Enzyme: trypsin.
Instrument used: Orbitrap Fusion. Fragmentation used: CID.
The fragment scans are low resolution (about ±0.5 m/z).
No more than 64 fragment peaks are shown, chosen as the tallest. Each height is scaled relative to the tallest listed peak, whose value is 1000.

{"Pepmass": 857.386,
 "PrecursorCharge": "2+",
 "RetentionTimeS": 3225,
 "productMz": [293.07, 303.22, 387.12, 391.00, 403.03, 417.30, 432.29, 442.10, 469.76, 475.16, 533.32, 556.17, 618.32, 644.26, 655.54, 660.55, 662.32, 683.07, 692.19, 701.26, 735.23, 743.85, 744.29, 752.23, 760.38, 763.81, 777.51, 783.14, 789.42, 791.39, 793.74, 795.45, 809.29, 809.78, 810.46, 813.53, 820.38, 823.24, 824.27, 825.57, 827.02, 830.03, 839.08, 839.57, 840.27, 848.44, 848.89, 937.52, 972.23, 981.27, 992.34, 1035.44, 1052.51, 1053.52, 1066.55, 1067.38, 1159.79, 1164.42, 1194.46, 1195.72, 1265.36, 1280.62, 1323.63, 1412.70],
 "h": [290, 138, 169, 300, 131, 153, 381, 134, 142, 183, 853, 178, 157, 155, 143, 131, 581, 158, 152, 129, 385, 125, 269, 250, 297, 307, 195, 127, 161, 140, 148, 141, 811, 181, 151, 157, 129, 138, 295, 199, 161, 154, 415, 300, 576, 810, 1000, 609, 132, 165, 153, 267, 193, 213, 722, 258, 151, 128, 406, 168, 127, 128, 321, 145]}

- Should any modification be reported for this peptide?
  No reportable modification.

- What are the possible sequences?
  QVYEQEQFETEQR
Conf.: confident

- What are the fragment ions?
  303.22,y2
432.29,y3
533.32,y4
662.32,y5
809.29,y6
937.52,y7
1066.55,y8
1194.46,y9
1323.63,y10
743.85,y11++
777.51,b6
1052.51,b8
791.39,y6-H2O
760.38,b6-NH3
1035.44,b8-NH3
848.44,prec-H2O++
1067.38,y8 iso1

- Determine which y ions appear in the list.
  y2, y3, y4, y5, y6, y7, y8, y9, y10 and y11.

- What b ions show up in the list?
  b6 and b8.

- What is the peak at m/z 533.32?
  What appears at m/z 533.32 is y4, namely the last 4 residues (TEQR), charge 1+.

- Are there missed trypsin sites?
  The peptide contains none.